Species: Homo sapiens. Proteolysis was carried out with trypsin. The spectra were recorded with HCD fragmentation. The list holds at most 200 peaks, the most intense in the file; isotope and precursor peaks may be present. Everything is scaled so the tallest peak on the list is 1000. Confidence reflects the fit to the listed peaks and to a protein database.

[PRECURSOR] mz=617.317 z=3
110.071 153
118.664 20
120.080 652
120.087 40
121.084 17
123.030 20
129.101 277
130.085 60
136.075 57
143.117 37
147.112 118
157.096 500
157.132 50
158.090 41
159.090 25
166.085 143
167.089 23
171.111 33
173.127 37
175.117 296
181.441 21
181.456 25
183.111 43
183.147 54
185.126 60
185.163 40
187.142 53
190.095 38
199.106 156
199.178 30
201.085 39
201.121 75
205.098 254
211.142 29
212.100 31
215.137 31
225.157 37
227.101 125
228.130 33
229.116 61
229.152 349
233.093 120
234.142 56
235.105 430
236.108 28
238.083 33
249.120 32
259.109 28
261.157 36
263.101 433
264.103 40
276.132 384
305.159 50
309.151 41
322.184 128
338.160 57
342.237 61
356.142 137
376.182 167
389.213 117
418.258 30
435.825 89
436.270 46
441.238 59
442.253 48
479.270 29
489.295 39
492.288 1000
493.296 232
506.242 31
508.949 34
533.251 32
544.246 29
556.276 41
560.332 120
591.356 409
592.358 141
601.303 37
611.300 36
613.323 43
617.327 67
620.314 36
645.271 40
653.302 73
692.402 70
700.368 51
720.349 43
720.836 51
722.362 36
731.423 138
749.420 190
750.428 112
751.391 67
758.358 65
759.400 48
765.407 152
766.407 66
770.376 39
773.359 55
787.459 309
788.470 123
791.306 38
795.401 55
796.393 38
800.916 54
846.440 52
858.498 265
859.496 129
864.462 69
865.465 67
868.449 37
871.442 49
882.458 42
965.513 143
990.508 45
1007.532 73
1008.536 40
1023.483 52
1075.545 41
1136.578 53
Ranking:
1. TMAFHGLLNDGTVGIFR isolated at M+1	75%
2. TMAFHGLLN(+0.98)DGTVGIFR	15%
Deamidation and a 13C precursor both add about 1 Da.
Neutral mass: 1848.929 Da (M+1 peak)
Fragment ions for the first candidate: immonium H 110.071 | immonium F 120.080 | immonium F isotope 121.084 | y1-NH3 158.090 | y1 175.117 | a2 205.098 | b2 233.093 | a3 276.132 | y2-NH3 305.159 | y2 322.184 | y4 492.288 | y4 isotope 493.296 | y5 591.356 | y5 isotope 592.358 | precursor-NH3³⁺ 611.300 | b6 645.271 | y6 692.402 | y7 749.420 | y7 isotope 750.428 | b7 758.358 | y8-H2O 846.440 | b8 871.442